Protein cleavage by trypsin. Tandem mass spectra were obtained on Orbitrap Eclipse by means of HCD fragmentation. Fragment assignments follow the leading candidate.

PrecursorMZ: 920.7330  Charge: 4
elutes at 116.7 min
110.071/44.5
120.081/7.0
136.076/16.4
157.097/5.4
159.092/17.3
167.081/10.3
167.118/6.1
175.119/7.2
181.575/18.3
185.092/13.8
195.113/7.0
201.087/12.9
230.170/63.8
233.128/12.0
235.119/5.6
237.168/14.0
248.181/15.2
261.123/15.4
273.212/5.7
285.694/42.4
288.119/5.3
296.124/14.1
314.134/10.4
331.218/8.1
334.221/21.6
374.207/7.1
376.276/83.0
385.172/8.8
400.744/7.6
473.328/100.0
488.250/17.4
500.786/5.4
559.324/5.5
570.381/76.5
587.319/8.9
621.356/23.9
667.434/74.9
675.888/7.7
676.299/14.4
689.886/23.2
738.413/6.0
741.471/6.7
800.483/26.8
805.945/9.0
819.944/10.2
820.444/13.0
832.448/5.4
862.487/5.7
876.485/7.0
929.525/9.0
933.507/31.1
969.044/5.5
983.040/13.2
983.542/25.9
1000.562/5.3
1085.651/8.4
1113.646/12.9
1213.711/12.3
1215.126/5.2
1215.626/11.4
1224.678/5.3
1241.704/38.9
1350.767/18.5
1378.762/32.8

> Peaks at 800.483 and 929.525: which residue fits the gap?
A difference of 129.042 is observed; it matches glutamate (E), residue mass 129.043.

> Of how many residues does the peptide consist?
Number of residues: 28.

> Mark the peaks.
376.28  y1 +K[TMT6plex]
473.33  y2 +P
237.17  y2^2
570.38  y3 +P
285.69  y3^2
667.43  y4 +P
334.22  y4^2
800.48  b5
400.74  b5^2
929.53  b6 +E
1000.56  b7 +A
500.79  b7^2
1113.65  b8 +L
1241.70  b9 +Q
621.36  b9^2
1378.76  b10 +H
689.89  b10^2
738.41  b11^2 +P
819.94  b12^2 +Y
876.49  b13^2 +I
933.51  b14^2 +N
983.04  b15^2 +V
1215.13  b18^2 +WYD
983.54  b7-NH3
1224.68  b9-NH3
1085.65  a8
1213.71  a9
1350.77  a10
157.10  internal-PS-CO
167.08  internal-PS-H2O
167.12  internal-PP-CO
185.09  internal-PS
195.11  internal-PP
201.09  internal-EA
233.13  internal-PY-CO
235.12  internal-HP
261.12  internal-PY
288.12  internal-SEA
296.12  internal-PSE-H2O
314.13  internal-PSE
374.21  internal-PYI
385.17  internal-PSEA
488.25  internal-PYIN
587.32  internal-PYINV
110.07  Imm-H
136.08  Imm-Y
159.09  Imm-W
230.17  whole tag
820.44  b12^2 iso1
1215.63  b18^2 iso1

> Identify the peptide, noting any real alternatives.
[TMT6plex]-RISVDEALQHPYINVWYDPSEAEAPPPK[TMT6plex] (confident, 99%)

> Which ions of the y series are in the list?
y1, y2, y3 and y4.

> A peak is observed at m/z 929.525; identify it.
What appears at m/z 929.525 is b6, namely the first 6 residues (RISVDE), charge 1+.

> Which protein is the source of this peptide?
Mitogen-activated protein kinase 8 (Mapk8, Q91Y86), residues 309 to 336.